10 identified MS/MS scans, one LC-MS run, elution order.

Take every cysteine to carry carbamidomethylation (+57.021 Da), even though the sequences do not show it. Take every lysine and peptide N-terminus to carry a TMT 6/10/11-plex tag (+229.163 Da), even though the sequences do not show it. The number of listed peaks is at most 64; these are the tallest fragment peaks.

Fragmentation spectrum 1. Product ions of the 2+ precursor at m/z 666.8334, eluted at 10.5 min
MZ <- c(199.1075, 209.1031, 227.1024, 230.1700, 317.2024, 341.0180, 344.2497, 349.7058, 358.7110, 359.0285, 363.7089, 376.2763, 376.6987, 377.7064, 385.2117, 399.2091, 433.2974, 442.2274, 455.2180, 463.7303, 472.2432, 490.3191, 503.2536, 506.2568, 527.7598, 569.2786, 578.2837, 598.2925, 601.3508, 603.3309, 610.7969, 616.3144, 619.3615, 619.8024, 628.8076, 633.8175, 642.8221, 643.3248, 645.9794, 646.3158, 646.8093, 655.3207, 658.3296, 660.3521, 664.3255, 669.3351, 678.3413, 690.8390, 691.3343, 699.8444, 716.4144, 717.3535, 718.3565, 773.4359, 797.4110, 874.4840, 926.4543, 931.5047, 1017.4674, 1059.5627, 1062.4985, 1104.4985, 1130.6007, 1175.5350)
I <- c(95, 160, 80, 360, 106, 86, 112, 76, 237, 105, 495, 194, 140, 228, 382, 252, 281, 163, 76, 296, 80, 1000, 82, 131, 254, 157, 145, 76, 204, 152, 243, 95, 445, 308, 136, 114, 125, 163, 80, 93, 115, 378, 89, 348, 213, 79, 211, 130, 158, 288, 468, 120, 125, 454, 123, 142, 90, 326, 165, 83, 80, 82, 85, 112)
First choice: SPSDTSEQPR [probable]
Theoretical neutral mass: 1331.6520 Da
Matched intensity: 7%
Fragment annotation: whole tag (230.1700) | b5 (717.3535) | b1 (317.2024) | b4 (616.3144) | precursor-NH3^2 (658.3296) | b4-H2O (598.2925)

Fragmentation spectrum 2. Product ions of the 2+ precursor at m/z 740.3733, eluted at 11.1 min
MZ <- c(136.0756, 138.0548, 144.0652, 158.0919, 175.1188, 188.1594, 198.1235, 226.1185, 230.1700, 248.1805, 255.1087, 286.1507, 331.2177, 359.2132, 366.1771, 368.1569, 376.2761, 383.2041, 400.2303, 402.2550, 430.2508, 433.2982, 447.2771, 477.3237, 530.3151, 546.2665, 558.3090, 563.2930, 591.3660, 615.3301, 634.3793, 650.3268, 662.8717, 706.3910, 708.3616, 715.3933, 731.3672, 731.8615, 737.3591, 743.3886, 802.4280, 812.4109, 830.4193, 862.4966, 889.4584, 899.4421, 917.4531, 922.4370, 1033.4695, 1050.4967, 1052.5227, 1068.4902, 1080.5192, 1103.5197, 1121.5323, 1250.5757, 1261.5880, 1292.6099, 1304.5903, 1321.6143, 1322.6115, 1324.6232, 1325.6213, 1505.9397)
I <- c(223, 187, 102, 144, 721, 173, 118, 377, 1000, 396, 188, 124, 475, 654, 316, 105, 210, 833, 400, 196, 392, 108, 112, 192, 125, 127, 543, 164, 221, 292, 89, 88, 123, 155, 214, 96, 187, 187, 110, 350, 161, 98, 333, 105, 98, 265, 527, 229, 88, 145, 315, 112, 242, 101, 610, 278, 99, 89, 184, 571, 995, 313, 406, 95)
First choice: EAQGQSSYPQR [secure]
Theoretical neutral mass: 1478.7317 Da
Matched intensity: 64%
Fragment annotation: whole tag (230.1700) | y3-NH3 (383.2041) | y1 (175.1188) | b1 (359.2132) | y10 (1121.5323) | b3 (558.3090) | b7 (917.4531) | a1 (331.2177) | y3 (400.2303) | b2 (430.2508) | int(PQ) (226.1185) | b5 (743.3886) | b6 (830.4193) | a8 (1052.5227) | b4 (615.3301) | b7-H2O (899.4421) | b8 (1080.5192) | y8 (922.4370) | imm(Y) (136.0756) | a2 (402.2550) | precursor-H2O^2 (731.3672) | precursor-NH3^2 (731.8615) | y4 (563.2930) | a6 (802.4280) | y9 (1050.4967) | y1-NH3 (158.0919) | y4-NH3 (546.2665) | a3 (530.3151) | y2-NH3 (286.1507) | int(PQ-CO) (198.1235) | y6 (737.3591) | y10-H2O (1103.5197) | a7 (889.4584) | b6-H2O (812.4109) | a5 (715.3933) | y9-NH3 (1033.4695) | y5 (650.3268)

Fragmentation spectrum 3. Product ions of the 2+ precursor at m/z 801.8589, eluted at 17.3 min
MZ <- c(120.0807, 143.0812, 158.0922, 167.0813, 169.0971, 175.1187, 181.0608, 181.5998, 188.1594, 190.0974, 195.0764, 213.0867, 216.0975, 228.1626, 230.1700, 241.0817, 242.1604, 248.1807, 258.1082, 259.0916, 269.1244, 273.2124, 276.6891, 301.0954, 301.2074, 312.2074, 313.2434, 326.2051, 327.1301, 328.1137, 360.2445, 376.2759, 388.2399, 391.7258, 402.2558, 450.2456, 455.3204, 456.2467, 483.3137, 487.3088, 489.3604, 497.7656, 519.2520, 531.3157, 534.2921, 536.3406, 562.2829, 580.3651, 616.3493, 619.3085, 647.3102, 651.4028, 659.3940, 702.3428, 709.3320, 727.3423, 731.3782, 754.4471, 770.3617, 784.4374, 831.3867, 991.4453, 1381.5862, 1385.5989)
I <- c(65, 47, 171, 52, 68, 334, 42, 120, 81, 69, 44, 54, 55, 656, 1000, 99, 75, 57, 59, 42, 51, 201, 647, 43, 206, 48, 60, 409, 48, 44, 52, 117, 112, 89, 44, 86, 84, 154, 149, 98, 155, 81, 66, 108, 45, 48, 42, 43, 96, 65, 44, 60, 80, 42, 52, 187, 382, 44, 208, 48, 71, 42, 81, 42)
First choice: ATCGM(+15.99)EEEQFR [secure]
Theoretical neutral mass: 1601.7017 Da
Matched intensity: 29%
Fragment annotation: whole tag (230.1700) | y1 (175.1187) | b1 (301.2074) | a1 (273.2124) | y1-NH3 (158.0922) | y3 (450.2456) | b6-CH4SO (831.3867) | imm(F) (120.0807) | b4 (619.3085) | a3 (534.2921) | b2 (402.2558) | b3 (562.2829) | b5-CH4SO (702.3428)

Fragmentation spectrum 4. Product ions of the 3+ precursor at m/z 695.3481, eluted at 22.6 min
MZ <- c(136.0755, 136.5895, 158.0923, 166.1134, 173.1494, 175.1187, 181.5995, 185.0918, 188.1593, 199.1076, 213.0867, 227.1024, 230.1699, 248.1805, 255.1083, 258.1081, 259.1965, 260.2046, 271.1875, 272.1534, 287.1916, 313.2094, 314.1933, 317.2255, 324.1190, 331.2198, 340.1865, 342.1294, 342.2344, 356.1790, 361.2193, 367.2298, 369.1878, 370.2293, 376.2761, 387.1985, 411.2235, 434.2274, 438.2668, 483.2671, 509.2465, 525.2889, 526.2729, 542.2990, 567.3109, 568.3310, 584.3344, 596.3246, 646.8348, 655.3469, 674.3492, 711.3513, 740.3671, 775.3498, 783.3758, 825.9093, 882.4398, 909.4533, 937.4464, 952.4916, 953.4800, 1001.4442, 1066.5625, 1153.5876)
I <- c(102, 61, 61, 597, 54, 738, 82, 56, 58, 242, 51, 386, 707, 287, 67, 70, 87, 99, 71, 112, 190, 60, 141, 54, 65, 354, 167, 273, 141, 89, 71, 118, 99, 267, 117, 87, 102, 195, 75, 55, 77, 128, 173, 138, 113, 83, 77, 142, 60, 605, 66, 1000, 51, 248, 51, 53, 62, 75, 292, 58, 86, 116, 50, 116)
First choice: GM(+15.99)PEDPELAVQEPDRR [probable]
Theoretical neutral mass: 2083.0207 Da
Matched intensity: 78%
Fragment annotation: b5-CH4SO (711.3513) | y1 (175.1187) | whole tag (230.1699) | y11^2 (655.3469) | y2^2 (166.1134) | int(PE) (227.1024) | y2 (331.2198) | b7-CH4SO (937.4464) | int(PED) (342.1294) | b2-CH4SO (370.2293) | b5 (775.3498) | int(PE-CO) (199.1076) | b2 (434.2274) | b1 (287.1916) | y4-NH3 (526.2729) | int(PEL) (340.1865) | b4-CH4SO (596.3246) | y2-NH3 (314.1933) | y9^2 (542.2990) | y4-H2O (525.2889) | b7 (1001.4442) | y4^2 (272.1534) | int(PELA) (411.2235) | int(PDR) (369.1878) | a1 (259.1965) | y8-NH3 (953.4800) | int(QE) (258.1081) | int(PED-H2O) (324.1190) | y7-NH3 (882.4398) | y1-NH3 (158.0923) | y11-NH3^2 (646.8348) | y2-H2O (313.2094) | y8-H2O (952.4916) | int(DP-CO) (185.0918) | y14^2 (825.9093) | y6-NH3 (783.3758) | int(DP) (213.0867) | y9-NH3 (1066.5625)

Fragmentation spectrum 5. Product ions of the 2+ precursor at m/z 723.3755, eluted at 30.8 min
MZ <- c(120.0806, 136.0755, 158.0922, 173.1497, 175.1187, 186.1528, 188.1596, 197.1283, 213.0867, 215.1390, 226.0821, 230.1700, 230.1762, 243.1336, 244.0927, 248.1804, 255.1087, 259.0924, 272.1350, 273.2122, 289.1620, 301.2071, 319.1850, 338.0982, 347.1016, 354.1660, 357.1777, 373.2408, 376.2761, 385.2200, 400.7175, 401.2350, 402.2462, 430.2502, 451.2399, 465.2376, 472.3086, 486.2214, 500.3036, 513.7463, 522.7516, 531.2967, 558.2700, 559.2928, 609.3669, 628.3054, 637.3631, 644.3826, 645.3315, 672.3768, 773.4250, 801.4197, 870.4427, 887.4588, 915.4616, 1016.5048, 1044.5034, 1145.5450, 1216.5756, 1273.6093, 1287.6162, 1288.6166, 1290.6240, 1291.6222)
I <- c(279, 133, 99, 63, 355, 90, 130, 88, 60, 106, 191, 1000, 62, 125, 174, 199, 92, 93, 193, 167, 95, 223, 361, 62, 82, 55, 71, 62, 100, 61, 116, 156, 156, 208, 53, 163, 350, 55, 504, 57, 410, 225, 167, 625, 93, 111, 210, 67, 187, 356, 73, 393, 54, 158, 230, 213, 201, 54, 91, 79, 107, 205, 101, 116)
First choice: AEELENELNR [secure]
Theoretical neutral mass: 1444.7361 Da
Matched intensity: 48%
Fragment annotation: whole tag (230.1700) | b3 (559.2928) | b5 (801.4197) | b4 (672.3768) | y1 (175.1187) | b6 (915.4616) | b1 (301.2071) | y8 (1016.5048) | b2 (430.2502) | b7 (1044.5034) | y2-NH3 (272.1350) | y5 (645.3315) | a1 (273.2122) | y7 (887.4588) | y3 (402.2462) | y5-NH3 (628.3054) | y1-NH3 (158.0922) | y2 (289.1620) | a5 (773.4250) | int(LEN) (357.1777) | a4 (644.3826) | y3-NH3 (385.2200) | int(ELEN) (486.2214) | y9 (1145.5450)

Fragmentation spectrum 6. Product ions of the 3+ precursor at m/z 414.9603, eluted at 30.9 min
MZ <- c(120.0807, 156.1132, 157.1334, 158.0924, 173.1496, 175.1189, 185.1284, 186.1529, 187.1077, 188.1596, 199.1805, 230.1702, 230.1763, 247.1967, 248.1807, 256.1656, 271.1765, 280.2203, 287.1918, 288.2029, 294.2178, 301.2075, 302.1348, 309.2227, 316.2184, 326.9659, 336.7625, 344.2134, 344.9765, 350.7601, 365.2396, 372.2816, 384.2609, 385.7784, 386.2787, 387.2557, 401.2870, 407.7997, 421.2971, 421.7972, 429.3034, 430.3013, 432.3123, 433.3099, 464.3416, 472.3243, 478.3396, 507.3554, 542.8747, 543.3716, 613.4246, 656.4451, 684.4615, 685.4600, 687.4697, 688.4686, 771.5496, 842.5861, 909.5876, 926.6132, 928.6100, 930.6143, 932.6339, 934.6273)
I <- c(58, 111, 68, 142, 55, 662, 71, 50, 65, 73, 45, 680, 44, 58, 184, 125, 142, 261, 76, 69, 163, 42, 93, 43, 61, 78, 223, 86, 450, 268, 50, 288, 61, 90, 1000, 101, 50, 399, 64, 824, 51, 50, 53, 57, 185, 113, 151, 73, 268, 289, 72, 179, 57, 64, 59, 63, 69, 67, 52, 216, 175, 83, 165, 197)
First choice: KLAALLR [probable]; alternatively KLAAILR [outside chance]
Mass alone cannot separate the I and L versions.
Theoretical neutral mass: 1241.8589 Da
Matched intensity: 48%
Fragment annotation under the best match: b3^2 (386.2787) | b4^2 (421.7972) | whole tag (230.1702) | y1 (175.1189) | b2^2 (350.7601) | y6 (656.4451) | b1^2 (294.2178) | b5^2 (478.3396) | y2-NH3 (271.1765) | y1-NH3 (158.0924) | int(LAA) (256.1656) | y4 (472.3243) | int(LA) (185.1284) | b3 (771.5496) | y2 (288.2029) | int(LA-CO) (157.1334) | b4 (842.5861) | y3-NH3 (384.2609) | y3 (401.2870)

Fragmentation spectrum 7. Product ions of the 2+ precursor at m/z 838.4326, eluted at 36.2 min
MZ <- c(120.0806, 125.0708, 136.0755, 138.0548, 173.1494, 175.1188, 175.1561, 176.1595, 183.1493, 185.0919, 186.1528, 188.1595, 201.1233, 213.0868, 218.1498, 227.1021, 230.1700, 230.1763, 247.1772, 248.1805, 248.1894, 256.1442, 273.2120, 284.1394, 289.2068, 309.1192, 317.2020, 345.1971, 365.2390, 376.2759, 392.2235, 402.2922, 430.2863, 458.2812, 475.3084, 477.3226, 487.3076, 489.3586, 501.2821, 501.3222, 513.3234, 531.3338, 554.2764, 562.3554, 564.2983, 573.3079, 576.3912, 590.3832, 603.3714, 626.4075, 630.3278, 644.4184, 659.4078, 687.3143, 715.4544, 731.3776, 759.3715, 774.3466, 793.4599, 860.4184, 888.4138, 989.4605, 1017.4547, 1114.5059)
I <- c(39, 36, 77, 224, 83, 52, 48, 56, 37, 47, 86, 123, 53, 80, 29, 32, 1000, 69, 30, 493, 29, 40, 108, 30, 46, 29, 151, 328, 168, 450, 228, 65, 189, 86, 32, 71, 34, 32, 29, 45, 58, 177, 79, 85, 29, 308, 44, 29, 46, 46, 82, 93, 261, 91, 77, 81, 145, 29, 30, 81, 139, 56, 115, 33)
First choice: DLDGEEEPWK [secure]
Theoretical neutral mass: 1674.8507 Da
Matched intensity: 51%
Fragment annotation: whole tag (230.1700) | y1 (376.2759) | b1 (345.1971) | b3 (573.3079) | y3 (659.4078) | a2 (430.2863) | a1 (317.2020) | b5 (759.3715) | b6 (888.4138) | b7 (1017.4547) | b2 (458.2812) | y2 (562.3554) | b4 (630.3278) | a6 (860.4184) | a5 (731.3776) | a7 (989.4605) | b8 (1114.5059)

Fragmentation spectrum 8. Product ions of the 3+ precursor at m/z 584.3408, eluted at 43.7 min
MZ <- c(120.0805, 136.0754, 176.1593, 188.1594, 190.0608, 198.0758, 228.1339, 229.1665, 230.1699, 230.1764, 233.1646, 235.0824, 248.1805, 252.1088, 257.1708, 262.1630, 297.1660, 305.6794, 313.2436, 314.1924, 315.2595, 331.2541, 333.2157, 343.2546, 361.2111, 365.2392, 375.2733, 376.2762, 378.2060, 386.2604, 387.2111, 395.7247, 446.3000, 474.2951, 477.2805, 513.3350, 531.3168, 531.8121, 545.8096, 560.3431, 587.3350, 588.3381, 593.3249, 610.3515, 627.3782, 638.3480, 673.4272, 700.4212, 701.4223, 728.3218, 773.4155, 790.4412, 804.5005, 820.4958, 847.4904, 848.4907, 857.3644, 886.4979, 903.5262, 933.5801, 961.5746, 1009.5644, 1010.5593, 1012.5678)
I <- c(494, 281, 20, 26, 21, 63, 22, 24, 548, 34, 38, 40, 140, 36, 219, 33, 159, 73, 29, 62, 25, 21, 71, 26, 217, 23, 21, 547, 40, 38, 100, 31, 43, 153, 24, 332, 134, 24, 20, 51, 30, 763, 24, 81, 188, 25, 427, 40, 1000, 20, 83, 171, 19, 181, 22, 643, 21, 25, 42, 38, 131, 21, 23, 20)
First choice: MIGGLFIYNHK [secure]
Theoretical neutral mass: 1750.0006 Da
Matched intensity: 86%
Fragment annotation: b5 (701.4223) | b4 (588.3381) | b6 (848.4907) | whole tag (230.1699) | y1 (376.2762) | imm(F) (120.0805) | a5 (673.4272) | y2 (513.3350) | imm(Y) (136.0754) | y2^2 (257.1708) | b1 (361.2111) | y3 (627.3782) | a6 (820.4958) | y4 (790.4412) | b2 (474.2951) | b3 (531.3168) | b7 (961.5746) | y4-NH3^2 (387.2111) | y4-NH3 (773.4155) | y3-NH3 (610.3515) | y3-NH3^2 (305.6794) | a1 (333.2157) | y3^2 (314.1924) | a4 (560.3431) | a2 (446.3000) | y5 (903.5262) | a7 (933.5801) | int(NH) (252.1088) | y4^2 (395.7247) | y5-NH3 (886.4979) | int(IGG) (228.1339)

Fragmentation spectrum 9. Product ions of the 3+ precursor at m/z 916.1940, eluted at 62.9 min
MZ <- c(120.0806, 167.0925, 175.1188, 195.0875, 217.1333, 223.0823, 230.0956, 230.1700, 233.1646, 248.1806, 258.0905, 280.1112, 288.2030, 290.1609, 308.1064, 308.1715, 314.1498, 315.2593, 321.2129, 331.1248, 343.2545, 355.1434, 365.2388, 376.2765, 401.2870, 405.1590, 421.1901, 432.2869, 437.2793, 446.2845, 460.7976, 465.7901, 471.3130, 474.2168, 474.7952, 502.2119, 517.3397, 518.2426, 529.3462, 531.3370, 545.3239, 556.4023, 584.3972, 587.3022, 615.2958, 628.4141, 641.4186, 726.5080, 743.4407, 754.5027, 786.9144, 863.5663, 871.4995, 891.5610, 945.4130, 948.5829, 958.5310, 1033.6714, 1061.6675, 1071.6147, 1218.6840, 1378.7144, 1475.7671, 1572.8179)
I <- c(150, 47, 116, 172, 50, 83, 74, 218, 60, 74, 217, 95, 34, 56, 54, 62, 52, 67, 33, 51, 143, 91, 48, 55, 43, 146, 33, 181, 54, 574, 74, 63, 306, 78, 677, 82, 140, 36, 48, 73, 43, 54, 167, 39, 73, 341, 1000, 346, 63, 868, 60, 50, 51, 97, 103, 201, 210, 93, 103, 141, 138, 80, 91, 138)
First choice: LQLGIHGLIPPCFLSQDVQLLR [secure]
Theoretical neutral mass: 2745.5567 Da
Matched intensity: 87%
Fragment annotation: b4 (641.4186) | b5 (754.5027) | b7^2 (474.7952) | b6^2 (446.2845) | a5 (726.5080) | y5 (628.4141) | b2 (471.3130) | whole tag (230.1700) | int(PC) (258.0905) | y8 (958.5310) | b7 (948.5829) | int(HG) (195.0875) | b3 (584.3972) | imm(F) (120.0806) | int(PCF) (405.1590) | b1 (343.2545) | y9 (1071.6147) | y10 (1218.6840) | y13 (1572.8179) | y1 (175.1188) | b8 (1061.6675) | b6 (891.5610) | int(CF-CO) (280.1112) | a8 (1033.6714) | int(PPC) (355.1434) | y12 (1475.7671) | int(PPCF) (502.2119) | y11 (1378.7144) | int(PC-CO) (230.0956) | b8^2 (531.3370) | int(PPCFL) (615.2958) | a1 (315.2593) | y6 (743.4407) | b7-H2O^2 (465.7901) | int(GIH) (308.1715) | y13^2 (786.9144) | a3 (556.4023) | int(CF) (308.1064) | b6-H2O^2 (437.2793) | int(SQD) (331.1248) | y7 (871.4995) | a6 (863.5663) | y4 (529.3462) | int(HG-CO) (167.0925) | y3 (401.2870) | int(PCFL) (518.2426) | y2 (288.2030) | int(CFL) (421.1901)

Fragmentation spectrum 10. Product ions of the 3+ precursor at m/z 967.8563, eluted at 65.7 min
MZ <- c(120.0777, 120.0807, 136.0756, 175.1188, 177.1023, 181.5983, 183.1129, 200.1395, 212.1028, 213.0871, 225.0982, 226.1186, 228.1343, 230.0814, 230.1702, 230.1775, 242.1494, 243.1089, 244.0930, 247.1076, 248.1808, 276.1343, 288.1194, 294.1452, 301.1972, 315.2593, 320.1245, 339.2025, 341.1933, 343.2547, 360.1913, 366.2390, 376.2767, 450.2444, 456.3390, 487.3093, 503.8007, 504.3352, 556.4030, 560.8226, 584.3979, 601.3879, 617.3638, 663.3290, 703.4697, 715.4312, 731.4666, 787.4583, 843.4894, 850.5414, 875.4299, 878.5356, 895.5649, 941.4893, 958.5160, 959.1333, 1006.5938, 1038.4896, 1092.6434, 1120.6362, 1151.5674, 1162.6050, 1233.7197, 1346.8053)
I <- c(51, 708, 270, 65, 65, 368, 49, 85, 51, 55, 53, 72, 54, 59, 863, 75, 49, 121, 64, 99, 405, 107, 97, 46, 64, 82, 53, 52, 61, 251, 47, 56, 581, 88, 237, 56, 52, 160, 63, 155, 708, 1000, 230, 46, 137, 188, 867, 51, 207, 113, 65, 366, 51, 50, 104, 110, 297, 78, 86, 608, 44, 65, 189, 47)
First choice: LLQFFQNIIYTEGFDGANPQK [secure]
Theoretical neutral mass: 2900.5478 Da
Matched intensity: 78%
Fragment annotation: y3 (601.3879) | b4 (731.4666) | whole tag (230.1702) | imm(F) (120.0807) | b3 (584.3979) | b7 (1120.6362) | y1 (376.2767) | b5 (878.5356) | b6 (1006.5938) | imm(Y) (136.0756) | b1 (343.2547) | b2 (456.3390) | y6 (843.4894) | b8 (1233.7197) | y4 (715.4312) | y2 (504.3352) | a4 (703.4697) | int(QN) (243.1089) | a5 (850.5414) | int(QF) (276.1343) | y7 (958.5160) | int(TEG) (288.1194) | a7 (1092.6434) | int(NI-CO) (200.1395) | a1 (315.2593) | int(PQ) (226.1186) | y9 (1162.6050) | int(DGA) (244.0930) | y3^2 (301.1972) | a3 (556.4030) | y2-NH3 (487.3093) | int(NI) (228.1343) | int(GFD) (320.1245) | int(NP) (212.1028) | y7-NH3 (941.4893) | int(LQ) (242.1494) | b9 (1346.8053)

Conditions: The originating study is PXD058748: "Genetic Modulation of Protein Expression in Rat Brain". The sample material stems from Rattus norvegicus. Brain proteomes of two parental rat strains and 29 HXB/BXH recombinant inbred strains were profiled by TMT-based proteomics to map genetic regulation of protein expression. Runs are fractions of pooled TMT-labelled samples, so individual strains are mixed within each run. The proteins underwent trypsin digestion. Recorded with HCD fragmentation (instrument: Orbitrap Fusion).